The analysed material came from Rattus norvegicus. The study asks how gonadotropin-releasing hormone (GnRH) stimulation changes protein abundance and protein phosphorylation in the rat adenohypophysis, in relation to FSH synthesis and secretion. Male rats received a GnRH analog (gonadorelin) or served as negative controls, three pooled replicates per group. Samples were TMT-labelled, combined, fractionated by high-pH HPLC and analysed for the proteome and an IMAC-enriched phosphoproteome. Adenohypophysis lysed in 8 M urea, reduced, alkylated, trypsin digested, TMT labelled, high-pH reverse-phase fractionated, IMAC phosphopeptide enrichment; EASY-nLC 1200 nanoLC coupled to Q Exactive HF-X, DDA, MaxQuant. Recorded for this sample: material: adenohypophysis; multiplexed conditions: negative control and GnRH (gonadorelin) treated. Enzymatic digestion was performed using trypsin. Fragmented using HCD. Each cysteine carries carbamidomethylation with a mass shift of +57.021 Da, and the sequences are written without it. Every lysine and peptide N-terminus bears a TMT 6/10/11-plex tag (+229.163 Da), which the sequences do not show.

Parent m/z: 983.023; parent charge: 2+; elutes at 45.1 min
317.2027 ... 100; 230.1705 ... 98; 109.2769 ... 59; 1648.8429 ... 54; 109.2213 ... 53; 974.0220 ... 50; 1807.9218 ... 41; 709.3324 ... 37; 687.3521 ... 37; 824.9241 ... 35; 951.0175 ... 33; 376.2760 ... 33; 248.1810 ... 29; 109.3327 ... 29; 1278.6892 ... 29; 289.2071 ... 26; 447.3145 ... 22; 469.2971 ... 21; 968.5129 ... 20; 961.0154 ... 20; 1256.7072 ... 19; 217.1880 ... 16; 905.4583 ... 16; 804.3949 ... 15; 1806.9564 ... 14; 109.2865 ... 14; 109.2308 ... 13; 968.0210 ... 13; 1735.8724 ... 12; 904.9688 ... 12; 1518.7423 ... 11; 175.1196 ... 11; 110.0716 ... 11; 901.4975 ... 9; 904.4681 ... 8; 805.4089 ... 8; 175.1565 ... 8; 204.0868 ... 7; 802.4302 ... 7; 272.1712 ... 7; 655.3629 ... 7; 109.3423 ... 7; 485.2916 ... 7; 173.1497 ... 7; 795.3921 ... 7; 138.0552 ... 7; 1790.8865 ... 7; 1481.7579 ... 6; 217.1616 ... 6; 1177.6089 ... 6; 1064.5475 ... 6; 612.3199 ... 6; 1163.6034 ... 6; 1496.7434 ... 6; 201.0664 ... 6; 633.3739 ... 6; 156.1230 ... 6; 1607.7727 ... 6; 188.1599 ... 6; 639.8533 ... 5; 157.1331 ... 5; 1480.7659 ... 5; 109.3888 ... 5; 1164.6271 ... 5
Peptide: SPASDTYIVFGEAK + a sodium ion in place of a proton (+21.982 Da) (site open)
Confidence: strong
Neutral mass: 1964.031 Da
Marked peaks: cleaved tag = 230.1705, a1 = 289.2071, b1 = 317.2027, y1 = 376.2760, y2 = 447.3145, b3 = 485.2916, y9++ = 639.8533, y4 = 655.3629, b5 = 687.3521, y5 = 802.4302, y13++ = 824.9241, y6 = 901.4975, precursor-H2O++ = 974.0220, b8 = 1064.5475, b9 = 1163.6034, y9 = 1278.6892, y11 = 1480.7659, y11 M+1 = 1481.7579, b12 = 1518.7423, y13 = 1648.8429